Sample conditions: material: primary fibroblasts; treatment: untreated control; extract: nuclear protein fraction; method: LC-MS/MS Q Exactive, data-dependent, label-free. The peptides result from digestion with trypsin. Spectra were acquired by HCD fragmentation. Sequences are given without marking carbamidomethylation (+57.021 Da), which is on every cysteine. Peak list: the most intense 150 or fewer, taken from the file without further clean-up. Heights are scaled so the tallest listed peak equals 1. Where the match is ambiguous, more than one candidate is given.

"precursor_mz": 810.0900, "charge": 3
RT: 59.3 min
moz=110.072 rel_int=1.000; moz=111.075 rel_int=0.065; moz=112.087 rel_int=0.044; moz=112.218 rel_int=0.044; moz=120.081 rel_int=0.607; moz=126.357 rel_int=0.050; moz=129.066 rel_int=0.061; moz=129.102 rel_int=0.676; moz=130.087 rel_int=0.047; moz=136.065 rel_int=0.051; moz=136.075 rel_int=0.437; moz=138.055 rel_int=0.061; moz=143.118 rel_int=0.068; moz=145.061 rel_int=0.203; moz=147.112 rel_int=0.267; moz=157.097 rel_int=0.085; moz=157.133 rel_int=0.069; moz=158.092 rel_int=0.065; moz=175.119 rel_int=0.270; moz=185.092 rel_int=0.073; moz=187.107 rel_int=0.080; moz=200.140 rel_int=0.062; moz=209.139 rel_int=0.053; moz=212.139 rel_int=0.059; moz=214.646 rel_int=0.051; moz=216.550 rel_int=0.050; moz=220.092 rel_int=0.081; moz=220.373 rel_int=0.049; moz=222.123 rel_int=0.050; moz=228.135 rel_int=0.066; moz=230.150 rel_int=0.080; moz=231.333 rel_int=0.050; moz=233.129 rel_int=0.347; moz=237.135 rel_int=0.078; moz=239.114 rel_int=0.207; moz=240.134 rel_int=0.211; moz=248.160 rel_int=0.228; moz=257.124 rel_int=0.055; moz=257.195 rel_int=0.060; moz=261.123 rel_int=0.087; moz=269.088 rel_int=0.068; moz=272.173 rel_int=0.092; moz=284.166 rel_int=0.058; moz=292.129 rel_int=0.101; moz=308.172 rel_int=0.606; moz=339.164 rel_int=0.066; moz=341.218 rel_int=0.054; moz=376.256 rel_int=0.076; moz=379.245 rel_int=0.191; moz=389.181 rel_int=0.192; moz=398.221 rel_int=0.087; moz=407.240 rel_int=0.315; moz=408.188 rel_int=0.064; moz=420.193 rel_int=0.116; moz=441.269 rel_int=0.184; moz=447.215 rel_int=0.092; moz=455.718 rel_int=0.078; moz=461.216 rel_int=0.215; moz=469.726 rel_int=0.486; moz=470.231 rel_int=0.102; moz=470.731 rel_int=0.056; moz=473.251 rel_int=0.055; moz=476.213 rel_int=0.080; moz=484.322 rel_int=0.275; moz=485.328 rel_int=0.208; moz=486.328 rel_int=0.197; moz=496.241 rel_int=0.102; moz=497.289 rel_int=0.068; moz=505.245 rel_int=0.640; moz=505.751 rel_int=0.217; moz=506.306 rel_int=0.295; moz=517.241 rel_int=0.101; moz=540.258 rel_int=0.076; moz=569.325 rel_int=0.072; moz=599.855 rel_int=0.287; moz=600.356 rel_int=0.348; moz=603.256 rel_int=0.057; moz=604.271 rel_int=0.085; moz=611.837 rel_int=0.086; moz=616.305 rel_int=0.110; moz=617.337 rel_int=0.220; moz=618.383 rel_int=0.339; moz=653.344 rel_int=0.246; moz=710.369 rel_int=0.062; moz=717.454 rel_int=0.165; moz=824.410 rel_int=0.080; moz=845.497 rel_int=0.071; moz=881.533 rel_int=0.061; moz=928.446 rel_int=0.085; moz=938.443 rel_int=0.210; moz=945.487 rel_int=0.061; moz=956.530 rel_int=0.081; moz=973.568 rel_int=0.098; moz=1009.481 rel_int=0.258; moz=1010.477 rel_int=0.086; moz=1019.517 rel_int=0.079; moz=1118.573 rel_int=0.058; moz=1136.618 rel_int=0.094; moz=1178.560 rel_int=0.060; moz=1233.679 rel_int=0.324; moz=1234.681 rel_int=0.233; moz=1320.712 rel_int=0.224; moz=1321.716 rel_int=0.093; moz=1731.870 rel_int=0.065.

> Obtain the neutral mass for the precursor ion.
The expression (m/z − 1.00728) × 3 evaluates to 2427.248 Da.

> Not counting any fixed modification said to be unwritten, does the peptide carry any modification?
Yes, the following: oxidation on M6.

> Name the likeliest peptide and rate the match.
LGHVVM[Oxidation]GNNAVSPYQQVIEKTK (0.99)

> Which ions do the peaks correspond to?
* 110.07 = imm(H)
* 129.10 = y1-H2O
* 505.25 = b10 2+
* 308.17 = b3
* 469.73 = b9 2+
* 136.08 = imm(Y)
* 233.13 = internal PY-CO
* 618.38 = y5
* 1233.68 = y10
* 407.24 = b4
* 506.31 = b5
* 147.11 = y1
* 1009.48 = b10
* 653.34 = b6
* 1234.68 = y10 isotope
* 248.16 = y2
* 1320.71 = y11
* 617.34 = y10 2+
* 505.75 = b10 2+ isotope
* 461.22 = b9-NH3 2+
* 938.44 = b9
* 389.18 = internal PYQ
* 379.25 = a4
* 717.45 = y6
* 616.31 = internal PYQQV
* 470.23 = b9 2+ isotope
* 496.24 = b10-H2O 2+
* 517.24 = internal PYQQ
* 292.13 = internal YQ
* 973.57 = y8
* 1136.62 = y9
* 1321.72 = y11 isotope
* 261.12 = internal PY
* 1010.48 = b10 isotope
* 157.10 = internal SP-CO
* 956.53 = y8-NH3
* 824.41 = b8
* 230.15 = y2-H2O
* 187.11 = internal VS
* 476.21 = internal SPYQ
* 237.14 = internal HV
* 376.26 = y3
* 185.09 = internal SP
* 845.50 = y7
* 143.12 = a2
* 228.14 = internal QV
* 111.08 = imm(H) isotope
* 710.37 = b7
* 200.14 = internal QV-CO
* 945.49 = b10-CH4SO
* 1178.56 = b12-NH3
* 470.73 = b9 2+ 2nd isotope
* 257.12 = internal QQ
* 341.22 = internal QVI
* 209.14 = internal HV-CO
* 130.09 = y1-NH3

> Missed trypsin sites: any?
Number missed: 1, directly after K20.

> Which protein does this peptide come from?
Eukaryotic translation initiation factor 3 subunit E (EIF3E, P60228), residues 388 to 409.

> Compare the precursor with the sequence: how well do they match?
Theoretical m/z 810.0933; mass error -4.1 ppm.

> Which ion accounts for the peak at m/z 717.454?
That peak, m/z 717.454, is y6: the last 6 residues (VIEKTK), charge 1+.